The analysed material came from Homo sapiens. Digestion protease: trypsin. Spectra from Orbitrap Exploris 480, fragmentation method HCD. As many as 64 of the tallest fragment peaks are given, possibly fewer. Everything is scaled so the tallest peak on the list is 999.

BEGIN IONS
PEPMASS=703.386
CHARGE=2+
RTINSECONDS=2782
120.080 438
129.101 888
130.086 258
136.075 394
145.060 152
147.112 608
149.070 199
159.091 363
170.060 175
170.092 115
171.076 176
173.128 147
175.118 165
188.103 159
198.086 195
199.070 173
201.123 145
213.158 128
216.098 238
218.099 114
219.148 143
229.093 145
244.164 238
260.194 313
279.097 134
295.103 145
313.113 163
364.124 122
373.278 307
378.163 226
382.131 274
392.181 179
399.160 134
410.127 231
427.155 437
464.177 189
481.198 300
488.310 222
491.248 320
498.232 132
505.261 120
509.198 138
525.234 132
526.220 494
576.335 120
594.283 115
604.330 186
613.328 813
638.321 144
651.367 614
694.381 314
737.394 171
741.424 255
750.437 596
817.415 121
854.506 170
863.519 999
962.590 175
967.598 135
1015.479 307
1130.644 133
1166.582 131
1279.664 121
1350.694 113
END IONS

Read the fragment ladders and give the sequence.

The precursor sits at m/z 703.386 with charge 2+, so the neutral mass is 1404.757 Da.

y ladder, starting at 19.018 for water plus a proton, read from the C-terminus:
y1 147.112: +128.094 = K
y2 260.194: +113.082 = L/I
y3 373.278: +113.084 = L/I
y4 488.310: +115.032 = D
y5 651.367: +163.057 = Y
y6 750.437: +99.070 = V
y7 863.519: +113.082 = L/I
y8 962.590: +99.071 = V
From the last y ion to the whole peptide (MH+): 443.17 = a gap of unknown composition

Together the steps give [443.17]VLVYDLLK, with each open stretch written as its mass. L = Leu or Ile.

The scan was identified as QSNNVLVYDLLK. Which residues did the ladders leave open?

443.17 = QSNN (calculated 443.176)
Calculated mass 1404.761 Da; observed 1404.757 Da.

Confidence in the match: 0.99
Identified fragments: 129.10 y1-H2O, 130.09 y1-NH3, 136.08 immonium Y, 147.11 y1, 188.10 a2, 198.09 b2-H2O, 199.07 b2-NH3, 213.16 int. VL, 216.10 b2, 229.09 int. NN, 260.19 y2, 279.10 int. YD, 313.11 b3-NH3, 373.28 y3, 378.16 int. VYD, 392.18 int. YDL, 427.16 b4-NH3, 488.31 y4, 491.25 int. LVYD, 505.26 int. YDLL, 525.23 b5-H2O, 526.22 b5-NH3, 638.32 b6-H2O, 651.37 y5, 694.38 precursor-H2O(2+), 737.39 b7-H2O, 750.44 y6, 863.52 y7, 962.59 y8, 1015.48 b9-H2O